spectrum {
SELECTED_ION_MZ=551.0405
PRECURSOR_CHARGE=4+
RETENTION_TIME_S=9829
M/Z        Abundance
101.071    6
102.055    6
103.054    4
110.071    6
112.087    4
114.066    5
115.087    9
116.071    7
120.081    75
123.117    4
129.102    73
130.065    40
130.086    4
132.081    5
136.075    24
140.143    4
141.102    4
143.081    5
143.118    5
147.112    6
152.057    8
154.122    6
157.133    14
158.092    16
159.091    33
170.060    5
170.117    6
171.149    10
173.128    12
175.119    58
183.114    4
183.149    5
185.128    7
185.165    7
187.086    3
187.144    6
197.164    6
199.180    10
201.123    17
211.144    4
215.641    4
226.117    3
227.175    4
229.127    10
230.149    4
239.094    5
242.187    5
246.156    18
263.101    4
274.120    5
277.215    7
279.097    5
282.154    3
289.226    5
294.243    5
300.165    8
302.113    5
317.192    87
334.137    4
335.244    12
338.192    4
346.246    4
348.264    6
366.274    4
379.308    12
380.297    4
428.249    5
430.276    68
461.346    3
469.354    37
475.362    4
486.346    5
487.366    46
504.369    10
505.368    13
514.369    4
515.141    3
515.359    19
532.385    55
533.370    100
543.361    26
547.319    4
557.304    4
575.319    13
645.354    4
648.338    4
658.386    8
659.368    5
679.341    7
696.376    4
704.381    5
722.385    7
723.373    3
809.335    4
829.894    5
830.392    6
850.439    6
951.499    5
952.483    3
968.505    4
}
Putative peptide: KLGEFFQTKYDWDLLAAR (prob. 99%)
Molecular formula: C104H153N25O28
Share of listed intensity explained: 42%
Taxon: Homo sapiens
Order not fixed by the main ion series: K1-L2, G3-E4, K9-D11
Fragment annotation: y1 +R = 175.119, y2 +A = 246.156, y3 +A = 317.192, y4 +L = 430.276, y4++ = 215.641, y5 +L = 543.361, y6 +D = 658.386, b2 +KL = 242.187, b4 +GE = 428.249, b5 +F = 575.319, b6 +F = 722.385, b7 +Q = 850.439, b8 +T = 951.499, b11++ +KYD = 679.341, b13++ +WD = 829.894, y1-NH3 = 158.092, y2-NH3 = 229.127, y3-NH3 = 300.165, b3-H2O++ = 141.102, b5-H2O = 557.304, b6-H2O = 704.381, a5 = 547.319, internal-GEF = 334.137, imm. Q = 101.071, imm. E = 102.055, imm. R-NH3 = 112.087, imm. F = 120.081, imm. Y = 136.075, imm. W = 159.091, b13++ isotope = 830.392

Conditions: Organism: Homo sapiens. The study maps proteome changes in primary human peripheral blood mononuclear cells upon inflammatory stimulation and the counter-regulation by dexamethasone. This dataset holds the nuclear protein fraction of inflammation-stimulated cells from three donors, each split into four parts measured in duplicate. Experimental condition: material: peripheral blood mononuclear cells; treatment: inflammatory stimulation; extract: nuclear proteins; method: Q Exactive LC-MS/MS. Proteins were digested with trypsin. Frag. method: HCD.